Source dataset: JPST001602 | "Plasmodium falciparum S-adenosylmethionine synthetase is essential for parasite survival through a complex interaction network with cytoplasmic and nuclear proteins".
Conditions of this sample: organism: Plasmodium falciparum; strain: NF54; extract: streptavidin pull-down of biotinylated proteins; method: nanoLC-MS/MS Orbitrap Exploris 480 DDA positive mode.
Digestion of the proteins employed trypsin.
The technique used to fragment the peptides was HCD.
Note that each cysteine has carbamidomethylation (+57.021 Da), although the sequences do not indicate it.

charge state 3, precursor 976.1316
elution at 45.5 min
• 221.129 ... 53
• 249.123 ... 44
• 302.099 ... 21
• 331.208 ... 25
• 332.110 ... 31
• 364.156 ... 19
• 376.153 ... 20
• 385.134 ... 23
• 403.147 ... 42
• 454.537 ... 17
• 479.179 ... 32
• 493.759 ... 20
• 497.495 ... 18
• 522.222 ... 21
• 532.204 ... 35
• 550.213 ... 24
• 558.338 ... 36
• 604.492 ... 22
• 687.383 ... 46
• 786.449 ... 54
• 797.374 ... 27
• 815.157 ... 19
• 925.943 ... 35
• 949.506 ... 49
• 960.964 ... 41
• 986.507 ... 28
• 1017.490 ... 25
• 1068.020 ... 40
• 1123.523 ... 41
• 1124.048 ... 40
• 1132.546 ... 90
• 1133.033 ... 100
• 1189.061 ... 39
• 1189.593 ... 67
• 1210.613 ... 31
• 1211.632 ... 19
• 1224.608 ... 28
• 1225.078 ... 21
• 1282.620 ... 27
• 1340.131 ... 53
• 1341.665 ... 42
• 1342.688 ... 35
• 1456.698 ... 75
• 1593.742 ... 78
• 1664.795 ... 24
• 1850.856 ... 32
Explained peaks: y(3) +GVR 331.208, y(5) +NI 558.338, y(6) +E 687.383, y(7) +V 786.449, y(8) +Y 949.506, y(10) +NF 1210.613, y(11) +M 1341.665, y(12) +D 1456.698, y(13) +H 1593.742, y(13) 2+ 797.374, y(14) +A 1664.795, y(17) 2+ +ANA 960.964, y(18) 2+ +I 1017.490, y(19) 2+ +T 1068.020, y(20) 2+ +E 1132.546, y(21) 2+ +I 1189.061, y(22) 2+ +A 1224.608, b(2) +FT 249.123, b(3) +D 364.156, b(4) +D 479.179, b(5) +A 550.213, y(20)-H2O 2+ 1123.523, y(20)-NH3 2+ 1124.048, b(5)-H2O 532.204, a(2) 221.129, a(5) 522.222, internal-DDA 302.099, internal-TDD 332.110, internal-TDDA 403.147
What it could be:
* FTDDAIETIANAAHDMNFYVENIGVR - 99%
Chemical formula: C128H192N34O43S
Order not shown by the fragments: F1-T2, A10-A12, N17-F18, N22-I23, G24-R26